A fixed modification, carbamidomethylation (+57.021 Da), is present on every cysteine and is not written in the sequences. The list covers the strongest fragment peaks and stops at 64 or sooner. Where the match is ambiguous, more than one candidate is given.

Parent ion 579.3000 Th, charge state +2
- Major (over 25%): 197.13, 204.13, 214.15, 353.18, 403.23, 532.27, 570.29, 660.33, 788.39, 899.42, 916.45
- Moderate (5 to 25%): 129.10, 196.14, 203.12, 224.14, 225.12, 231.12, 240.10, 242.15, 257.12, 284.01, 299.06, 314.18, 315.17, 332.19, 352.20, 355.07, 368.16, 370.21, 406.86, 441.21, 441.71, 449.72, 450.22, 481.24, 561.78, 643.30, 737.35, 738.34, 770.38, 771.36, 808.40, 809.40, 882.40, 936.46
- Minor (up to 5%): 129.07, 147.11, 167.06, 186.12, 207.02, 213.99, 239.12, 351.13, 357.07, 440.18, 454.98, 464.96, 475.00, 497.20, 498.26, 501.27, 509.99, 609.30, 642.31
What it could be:
1. QLQQQEAQGK (confidence 99%)
Elemental formula: C47H80N16O18 | Calculated monoisotopic mass: 1156.5836 Da | Mass error: +1.6 ppm | Bond coverage: 8 of 9 | Organism: Homo sapiens | Precursor neutral mass: 1156.585 Da | Residues the ladder does not order: Q1-L2
Matched peaks: 129.10: y_1-H2O; 147.11: y_1; 186.12: y_2-H2O; 204.13: y_2; 214.15: a_2; 224.14: b_2-H2O; 225.12: b_2-NH3; 242.15: b_2; 257.12: int QQ; 314.18: y_3-H2O; 315.17: y_3-NH3; 332.19: y_3; 352.20: b_3-H2O; 353.18: b_3-NH3; 370.21: b_3; 403.23: y_4; 449.72: y_8-H2O 2+; 481.24: b_4-NH3; 532.27: y_5; 570.29: parent-H2O 2+; 609.30: b_5-NH3; 642.31: y_6-H2O; 643.30: y_6-NH3; 660.33: y_6; 738.34: b_6-NH3; 770.38: y_7-H2O; 771.36: y_7-NH3; 788.39: y_7; 808.40: b_7-H2O; 809.40: b_7-H2O isotope; 899.42: y_8-NH3; 916.45: y_8; 936.46: b_8-H2O

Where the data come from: Origin (species): Homo sapiens. The data were collected using HCD fragmentation.